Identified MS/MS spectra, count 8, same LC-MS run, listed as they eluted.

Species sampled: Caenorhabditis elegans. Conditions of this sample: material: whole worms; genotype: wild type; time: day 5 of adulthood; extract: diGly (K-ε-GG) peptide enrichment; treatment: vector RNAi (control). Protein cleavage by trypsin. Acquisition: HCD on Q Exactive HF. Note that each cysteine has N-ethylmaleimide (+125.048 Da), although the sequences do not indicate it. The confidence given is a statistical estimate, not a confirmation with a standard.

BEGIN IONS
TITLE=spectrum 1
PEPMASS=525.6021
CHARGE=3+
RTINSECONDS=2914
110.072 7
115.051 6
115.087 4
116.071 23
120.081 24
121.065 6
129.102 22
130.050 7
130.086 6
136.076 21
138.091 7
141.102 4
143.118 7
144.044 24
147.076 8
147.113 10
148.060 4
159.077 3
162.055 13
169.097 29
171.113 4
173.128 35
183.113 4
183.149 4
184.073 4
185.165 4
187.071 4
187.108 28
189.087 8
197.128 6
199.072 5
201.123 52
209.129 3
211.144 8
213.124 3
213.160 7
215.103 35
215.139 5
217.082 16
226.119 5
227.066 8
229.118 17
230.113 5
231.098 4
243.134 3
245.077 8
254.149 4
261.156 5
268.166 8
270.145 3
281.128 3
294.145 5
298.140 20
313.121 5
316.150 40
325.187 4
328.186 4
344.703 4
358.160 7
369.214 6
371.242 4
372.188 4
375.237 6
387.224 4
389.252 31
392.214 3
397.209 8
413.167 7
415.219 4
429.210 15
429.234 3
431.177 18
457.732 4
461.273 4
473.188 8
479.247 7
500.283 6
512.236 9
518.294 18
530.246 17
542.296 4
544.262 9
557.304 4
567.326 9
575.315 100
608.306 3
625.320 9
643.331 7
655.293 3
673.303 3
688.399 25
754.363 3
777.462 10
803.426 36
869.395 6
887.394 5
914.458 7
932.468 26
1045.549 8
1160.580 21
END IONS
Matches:
1) VDTVDIEDIGEK[+114.0429]K (very high)
Peaks accounted for: 575.315 is y4, 201.123 is int TV, 316.150 is b3, 803.426 is y6, 215.103 is b2, 173.128 is int TV-28, 389.252 is y2, 187.108 is a2, 932.468 is y7, 688.399 is y5, 129.102 is y1-18, 1160.580 is y9, 298.140 is b3-18, 431.177 is int DTVD, 518.294 is y3, 530.246 is b5, 229.118 is int DI, 217.082 is int DT, 429.210 is int GEK[+114.0429], 147.113 is y1, 512.236 is b5-18, 625.320 is b6-18, 473.188 is int DIED, 189.087 is int DT-28, 245.077 is int ED, 1045.549 is y8, 397.209 is b4-18, 227.066 is int ED-18, 643.331 is b6, 143.118 is int IG-28, 914.458 is y7-18, 358.160 is int DIE, 500.283 is y3-18, 130.086 is y1-17, 869.395 is b8-18, 887.394 is b8, 199.072 is int DT-18, 215.139 is int IE-28, 542.296 is int IGEK[+114.0429], 557.304 is y4-18, 344.703 is y5^2+, 183.113 is int TV-18, 457.732 is y7-18^2+, 328.186 is int VDI, 372.188 is int EK[+114.0429], 371.242 is y2-18, 171.113 is int IG, 387.224 is a4, 187.071 is int GE, 415.219 is b4, 243.134 is int IE, 159.077 is int GE-28, 754.363 is b7-18, 429.234 is int TVDI

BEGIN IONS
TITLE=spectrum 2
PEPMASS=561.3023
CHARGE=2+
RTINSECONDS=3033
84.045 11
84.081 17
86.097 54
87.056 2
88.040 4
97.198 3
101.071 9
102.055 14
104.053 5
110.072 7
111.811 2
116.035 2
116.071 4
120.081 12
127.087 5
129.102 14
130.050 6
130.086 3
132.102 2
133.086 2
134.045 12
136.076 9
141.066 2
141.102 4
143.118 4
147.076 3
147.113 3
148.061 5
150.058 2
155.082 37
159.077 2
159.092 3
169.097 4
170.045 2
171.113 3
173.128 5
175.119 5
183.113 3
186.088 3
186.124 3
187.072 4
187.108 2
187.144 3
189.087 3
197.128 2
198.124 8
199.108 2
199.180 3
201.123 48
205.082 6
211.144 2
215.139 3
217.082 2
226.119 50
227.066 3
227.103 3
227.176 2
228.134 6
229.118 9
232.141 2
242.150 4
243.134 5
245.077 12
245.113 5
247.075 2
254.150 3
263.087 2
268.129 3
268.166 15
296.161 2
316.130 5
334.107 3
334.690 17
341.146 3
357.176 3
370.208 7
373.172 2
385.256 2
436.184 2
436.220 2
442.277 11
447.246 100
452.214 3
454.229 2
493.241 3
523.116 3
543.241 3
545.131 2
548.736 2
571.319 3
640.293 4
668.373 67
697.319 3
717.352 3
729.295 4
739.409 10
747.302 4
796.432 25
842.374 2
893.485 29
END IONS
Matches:
1) DIPGAPEGPLR (very high)
Peaks accounted for: 447.246 is y9^2+, 668.373 is y6, 86.097 is immonium L/I, 226.119 is int PGA, 201.123 is a2, 155.082 is int PG, 893.485 is y9, 796.432 is y8, 334.690 is y6^2+, 268.166 is int IPG, 102.055 is immonium E, 442.277 is y4, 84.045 is immonium E-18, 739.409 is y7, 229.118 is b2, 370.208 is y7^2+, 127.087 is int PG-28, 175.119 is y1, 169.097 is int AP, 141.102 is int AP-28, 88.040 is a1, 187.072 is int EG, 571.319 is y5, 227.103 is int PE, 452.214 is int PGAPE, 436.220 is b5-18, 211.144 is int IP, 159.077 is int EG-28, 199.108 is int PE-28, 385.256 is y3, 454.229 is b5

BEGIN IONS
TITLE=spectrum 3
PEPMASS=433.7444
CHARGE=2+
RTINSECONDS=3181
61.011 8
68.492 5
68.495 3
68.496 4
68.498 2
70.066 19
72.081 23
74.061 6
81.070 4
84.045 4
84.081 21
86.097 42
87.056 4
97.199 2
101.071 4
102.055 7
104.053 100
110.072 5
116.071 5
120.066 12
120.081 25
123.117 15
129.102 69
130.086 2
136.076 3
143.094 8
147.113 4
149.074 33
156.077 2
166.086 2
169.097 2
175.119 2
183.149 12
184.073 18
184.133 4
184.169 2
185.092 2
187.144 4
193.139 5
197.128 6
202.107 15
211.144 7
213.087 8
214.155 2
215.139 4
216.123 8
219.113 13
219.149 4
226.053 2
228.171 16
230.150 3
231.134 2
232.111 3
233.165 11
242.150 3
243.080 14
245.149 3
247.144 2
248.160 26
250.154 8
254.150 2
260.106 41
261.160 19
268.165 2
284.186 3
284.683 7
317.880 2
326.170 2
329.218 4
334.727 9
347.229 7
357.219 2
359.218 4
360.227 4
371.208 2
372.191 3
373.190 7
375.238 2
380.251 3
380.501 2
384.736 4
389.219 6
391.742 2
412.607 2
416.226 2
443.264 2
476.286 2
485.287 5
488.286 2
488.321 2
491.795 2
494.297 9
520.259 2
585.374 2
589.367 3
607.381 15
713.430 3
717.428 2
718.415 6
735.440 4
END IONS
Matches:
1) MQIFVKT (very high)
Peaks accounted for: 104.053 is immonium M, 86.097 is immonium L/I, 260.106 is b2, 248.160 is y2, 120.081 is immonium F, 72.081 is immonium V, 84.081 is immonium K-17, 261.160 is int IF, 228.171 is int VK, 607.381 is y5, 243.080 is b2-17, 120.066 is y1, 233.165 is int IF-28, 494.297 is y4, 373.190 is b3, 347.229 is y3, 102.055 is y1-18, 74.061 is immonium T, 718.415 is y6-17, 389.219 is int QIF, 84.045 is immonium Q-17, 359.218 is y6-18^2+, 735.440 is y6, 101.071 is immonium Q, 219.149 is int FV-28, 329.218 is y3-18, 360.227 is int IFV, 242.150 is int QI, 230.150 is y2-18, 589.367 is y5-18, 232.111 is a2, 231.134 is y2-17, 214.155 is int QI-28, 247.144 is int FV, 375.238 is int FVK, 476.286 is y4-18, 520.259 is b4, 488.286 is int QIFV, 488.321 is int IFVK, 717.428 is y6-18

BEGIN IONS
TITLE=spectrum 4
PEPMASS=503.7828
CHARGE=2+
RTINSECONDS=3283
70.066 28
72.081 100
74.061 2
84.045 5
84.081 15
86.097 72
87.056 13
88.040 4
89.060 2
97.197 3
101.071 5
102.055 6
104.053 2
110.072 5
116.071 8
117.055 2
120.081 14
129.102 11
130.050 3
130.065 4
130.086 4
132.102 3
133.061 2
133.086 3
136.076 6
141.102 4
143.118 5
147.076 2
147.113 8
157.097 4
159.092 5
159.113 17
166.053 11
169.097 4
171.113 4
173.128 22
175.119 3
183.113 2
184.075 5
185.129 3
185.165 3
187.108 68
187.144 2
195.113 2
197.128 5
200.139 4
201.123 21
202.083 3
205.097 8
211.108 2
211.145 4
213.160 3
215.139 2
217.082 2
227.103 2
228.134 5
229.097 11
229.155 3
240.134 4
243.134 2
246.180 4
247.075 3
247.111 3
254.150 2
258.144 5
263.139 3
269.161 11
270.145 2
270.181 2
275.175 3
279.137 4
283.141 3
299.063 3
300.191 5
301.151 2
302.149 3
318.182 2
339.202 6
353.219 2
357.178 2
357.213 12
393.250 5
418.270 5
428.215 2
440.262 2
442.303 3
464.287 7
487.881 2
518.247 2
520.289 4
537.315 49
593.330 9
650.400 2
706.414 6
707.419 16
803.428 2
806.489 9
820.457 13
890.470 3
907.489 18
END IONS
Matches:
1) VSNLEAFVK (very high)
Peaks accounted for: 72.081 is immonium V, 86.097 is immonium L/I, 187.108 is b2, 907.489 is y8, 159.113 is a2, 84.081 is immonium K-17, 120.081 is immonium F, 87.056 is immonium N, 820.457 is y7, 129.102 is y1-18, 593.330 is y5, 147.113 is y1, 464.287 is y4, 706.414 is y6, 102.055 is immonium E, 84.045 is immonium E-18, 393.250 is y3, 228.134 is int NL, 200.139 is int NL-28, 246.180 is y2, 169.097 is b2-18, 130.086 is y1-17, 229.155 is y2-17, 283.141 is b3-18, 890.470 is y8-17, 202.083 is int SN, 215.139 is int LE-28, 301.151 is b3, 243.134 is int LE, 318.182 is int AFV, 357.178 is int NLE, 803.428 is y7-17, 428.215 is int NLEA

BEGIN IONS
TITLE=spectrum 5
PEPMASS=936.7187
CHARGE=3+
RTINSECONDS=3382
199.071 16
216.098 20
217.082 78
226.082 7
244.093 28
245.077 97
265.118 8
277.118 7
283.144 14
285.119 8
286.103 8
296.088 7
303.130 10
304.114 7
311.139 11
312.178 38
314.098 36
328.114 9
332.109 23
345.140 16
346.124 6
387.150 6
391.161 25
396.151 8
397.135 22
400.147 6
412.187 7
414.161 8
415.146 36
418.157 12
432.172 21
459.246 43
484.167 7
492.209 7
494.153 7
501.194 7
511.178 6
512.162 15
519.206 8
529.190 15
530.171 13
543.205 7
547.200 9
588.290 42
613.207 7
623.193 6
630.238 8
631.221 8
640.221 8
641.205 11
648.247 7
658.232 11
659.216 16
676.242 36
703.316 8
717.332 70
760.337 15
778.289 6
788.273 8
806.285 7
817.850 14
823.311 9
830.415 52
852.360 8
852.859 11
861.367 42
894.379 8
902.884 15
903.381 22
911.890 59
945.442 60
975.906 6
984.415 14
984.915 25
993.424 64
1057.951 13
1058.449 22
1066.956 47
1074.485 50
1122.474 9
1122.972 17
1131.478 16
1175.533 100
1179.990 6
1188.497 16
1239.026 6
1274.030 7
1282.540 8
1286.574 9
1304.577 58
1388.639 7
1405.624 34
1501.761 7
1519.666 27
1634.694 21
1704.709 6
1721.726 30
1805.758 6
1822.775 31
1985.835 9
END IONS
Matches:
1) DESTNEFYTSDNTETEDIEEFHR (very high)
Peaks accounted for: 1175.533 is y9, 245.077 is b2, 217.082 is a2, 717.332 is y5, 993.424 is y16^2+, 945.442 is y7, 911.890 is y15^2+, 1304.577 is y10, 830.415 is y6, 1074.485 is y8, 1066.956 is y17^2+, 459.246 is y3, 861.367 is y14^2+, 588.290 is y4, 312.178 is y2, 676.242 is b6, 415.146 is b4-18, 314.098 is b3-18, 1405.624 is y11, 1822.775 is y15, 1721.726 is y14, 244.093 is int NE, 1519.666 is y12, 391.161 is int NEF, 984.915 is y16-17^2+, 332.109 is b3, 1058.449 is y17-17^2+, 903.381 is y15-17^2+, 432.172 is int ESTN, 1634.694 is y13, 216.098 is int TN, 1122.972 is y18-17^2+, 1131.478 is y18^2+, 659.216 is b6-17, 1188.497 is y19^2+, 345.140 is int TNE, 529.190 is b5-18, 760.337 is y12^2+, 902.884 is y15-18^2+, 283.144 is int FY-28, 817.850 is y13^2+, 984.415 is y16-18^2+, 1057.951 is y17-18^2+, 530.171 is b5-17, 418.157 is int TSDN, 658.232 is b6-18, 311.139 is int FY, 852.859 is y14-17^2+, 303.130 is int STN, 547.200 is b5, 1286.574 is y10-18, 328.114 is int TED-18, 1985.835 is y16, 1122.474 is y18-18^2+, 823.311 is b7, 852.360 is y14-18^2+, 265.118 is int YT, 285.119 is int STN-18, 1282.540 is y21^2+, 703.316 is y11^2+, 519.206 is a5, 1274.030 is y21-17^2+, 226.082 is int NE-18, 806.285 is b7-17, 277.118 is int EF, 304.114 is a3, 492.209 is int TNEF, 648.247 is a6, 412.187 is int FYT, 346.124 is int TED, 1704.709 is y14-17, 1179.990 is y19-17^2+, 1805.758 is y15-17, 1239.026 is y20^2+

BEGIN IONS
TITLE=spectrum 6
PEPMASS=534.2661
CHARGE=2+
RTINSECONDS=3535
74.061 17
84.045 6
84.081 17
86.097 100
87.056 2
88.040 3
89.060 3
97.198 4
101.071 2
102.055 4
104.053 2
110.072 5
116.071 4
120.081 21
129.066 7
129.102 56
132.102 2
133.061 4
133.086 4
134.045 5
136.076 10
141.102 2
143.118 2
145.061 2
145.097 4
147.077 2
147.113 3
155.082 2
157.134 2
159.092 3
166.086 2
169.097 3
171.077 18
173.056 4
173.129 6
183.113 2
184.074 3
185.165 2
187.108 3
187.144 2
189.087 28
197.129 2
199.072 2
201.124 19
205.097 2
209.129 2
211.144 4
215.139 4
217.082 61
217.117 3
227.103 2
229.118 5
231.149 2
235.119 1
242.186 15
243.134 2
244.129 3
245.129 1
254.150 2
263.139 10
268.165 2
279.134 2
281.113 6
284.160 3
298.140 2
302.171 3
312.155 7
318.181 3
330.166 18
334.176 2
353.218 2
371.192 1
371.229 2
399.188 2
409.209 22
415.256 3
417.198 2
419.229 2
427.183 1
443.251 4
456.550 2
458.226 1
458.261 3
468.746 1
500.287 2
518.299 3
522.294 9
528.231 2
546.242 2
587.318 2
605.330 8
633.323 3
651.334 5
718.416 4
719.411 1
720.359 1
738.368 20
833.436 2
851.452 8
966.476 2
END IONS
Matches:
1) TDLSEIKFD (very high)
Peaks accounted for: 86.097 is immonium L/I, 217.082 is b2, 189.087 is a2, 409.209 is y3, 120.081 is immonium F, 738.368 is y6, 201.124 is int LS, 330.166 is b3, 74.061 is a1, 84.081 is immonium K-17, 242.186 is int IK, 522.294 is y4, 851.452 is y7, 312.155 is b3-18, 281.113 is y2, 173.129 is int LS-28, 84.045 is immonium E-18, 229.118 is int DL, 134.045 is y1, 651.334 is y5, 102.055 is immonium E, 443.251 is int LSEI, 215.139 is int EI-28, 88.040 is immonium D, 458.261 is int SEIK, 518.299 is int EIKF, 302.171 is a3, 633.323 is y5-18, 199.072 is b2-18, 546.242 is b5, 399.188 is b4-18, 528.231 is b5-18, 243.134 is int EI, 966.476 is y8, 371.229 is int EIK, 183.113 is int LS-18, 833.436 is y7-18, 417.198 is b4, 353.218 is int EIK-18, 720.359 is y6-18

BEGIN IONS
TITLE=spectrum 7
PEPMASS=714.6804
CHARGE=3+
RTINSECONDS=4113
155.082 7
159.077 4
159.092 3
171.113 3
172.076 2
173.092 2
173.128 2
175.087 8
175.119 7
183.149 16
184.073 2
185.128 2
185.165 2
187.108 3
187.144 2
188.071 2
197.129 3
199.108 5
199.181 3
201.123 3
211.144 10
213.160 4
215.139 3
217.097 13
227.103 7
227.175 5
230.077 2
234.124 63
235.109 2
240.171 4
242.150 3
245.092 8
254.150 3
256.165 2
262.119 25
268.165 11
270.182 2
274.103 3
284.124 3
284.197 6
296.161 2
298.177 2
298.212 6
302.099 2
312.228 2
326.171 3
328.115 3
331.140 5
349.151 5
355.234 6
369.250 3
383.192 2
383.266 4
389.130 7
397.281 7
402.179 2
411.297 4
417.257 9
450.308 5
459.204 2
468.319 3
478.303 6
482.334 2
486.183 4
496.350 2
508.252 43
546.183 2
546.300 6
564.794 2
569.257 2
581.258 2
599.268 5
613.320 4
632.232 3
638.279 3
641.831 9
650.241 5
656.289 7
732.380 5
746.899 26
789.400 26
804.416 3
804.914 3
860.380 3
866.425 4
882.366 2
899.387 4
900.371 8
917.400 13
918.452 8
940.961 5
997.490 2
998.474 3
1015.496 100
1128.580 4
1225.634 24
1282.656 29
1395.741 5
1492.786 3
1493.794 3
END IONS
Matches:
1) NFSADDPLGPLPEGWEK[+114.0429]R (very high)
Peaks accounted for: 1015.496 is y7, 234.124 is a2, 508.252 is y7^2+, 1282.656 is y10, 789.400 is y5, 746.899 is y12^2+, 262.119 is b2, 1225.634 is y9, 183.149 is int PL-28, 217.097 is int FS-18, 917.400 is b9, 268.165 is int PLG, 211.144 is int PL, 417.257 is y2, 641.831 is y10^2+, 900.371 is b9-17, 918.452 is y6, 245.092 is b2-17, 227.103 is int PE, 155.082 is int GP, 175.119 is y1, 389.130 is int SADD, 478.303 is int PLGPL, 546.300 is y3, 732.380 is y4, 199.108 is int PE-28, 331.140 is b3-18, 349.151 is b3, 1395.741 is y11, 650.241 is b6, 940.961 is y16^2+, 1128.580 is y8, 613.320 is y9^2+, 899.387 is b9-18, 159.077 is int SA, 326.171 is int DPL, 804.914 is y13^2+ 13C, 159.092 is immonium W, 171.113 is int LG, 284.124 is int PEG, 998.474 is y7-17, 328.115 is int DDP, 860.380 is b8, 804.416 is y13^2+, 632.232 is b6-18, 1493.794 is y12 13C, 274.103 is int SAD, 1492.786 is y12, 383.192 is int DPLG, 564.794 is y8^2+, 235.109 is int FS, 402.179 is b4-18, 302.099 is int ADD, 997.490 is y7-18

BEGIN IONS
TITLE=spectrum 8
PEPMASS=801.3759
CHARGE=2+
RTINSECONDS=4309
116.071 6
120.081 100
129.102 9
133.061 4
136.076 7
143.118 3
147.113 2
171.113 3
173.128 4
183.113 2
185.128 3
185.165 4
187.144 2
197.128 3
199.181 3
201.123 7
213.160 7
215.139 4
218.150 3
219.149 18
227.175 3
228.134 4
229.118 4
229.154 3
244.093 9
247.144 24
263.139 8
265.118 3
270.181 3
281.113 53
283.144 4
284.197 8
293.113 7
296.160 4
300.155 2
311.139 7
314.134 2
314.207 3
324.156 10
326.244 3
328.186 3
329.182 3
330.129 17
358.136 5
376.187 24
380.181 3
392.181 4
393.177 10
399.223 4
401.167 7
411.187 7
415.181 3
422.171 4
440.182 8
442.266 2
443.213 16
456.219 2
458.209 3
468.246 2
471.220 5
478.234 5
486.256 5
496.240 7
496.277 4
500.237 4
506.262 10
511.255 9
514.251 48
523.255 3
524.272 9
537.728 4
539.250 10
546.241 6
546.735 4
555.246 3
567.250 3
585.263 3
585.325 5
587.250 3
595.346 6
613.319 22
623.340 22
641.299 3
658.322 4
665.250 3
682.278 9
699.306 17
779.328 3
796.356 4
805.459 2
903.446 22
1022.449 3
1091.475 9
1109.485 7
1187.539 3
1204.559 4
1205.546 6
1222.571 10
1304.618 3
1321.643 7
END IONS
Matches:
1) DQGGINNPPESLVFD (very high)
Peaks accounted for: 120.081 is immonium F, 281.113 is y2, 903.446 is y8, 623.340 is int PPESLV, 699.306 is b7, 324.156 is int PPE, 1222.571 is b12, 244.093 is b2, 1091.475 is b11-18, 524.272 is int PPESL, 682.278 is b7-17, 411.187 is int PPES, 1109.485 is b11, 1321.643 is b13, 1205.546 is b12-17, 471.220 is b5, 358.136 is b4, 796.356 is b8, 228.134 is int GGI, 1204.559 is b12-18, 567.250 is b6-18, 779.328 is b8-17, 585.263 is b6, 1304.618 is b13-17, 1022.449 is b10, 380.181 is y3, 314.134 is int PES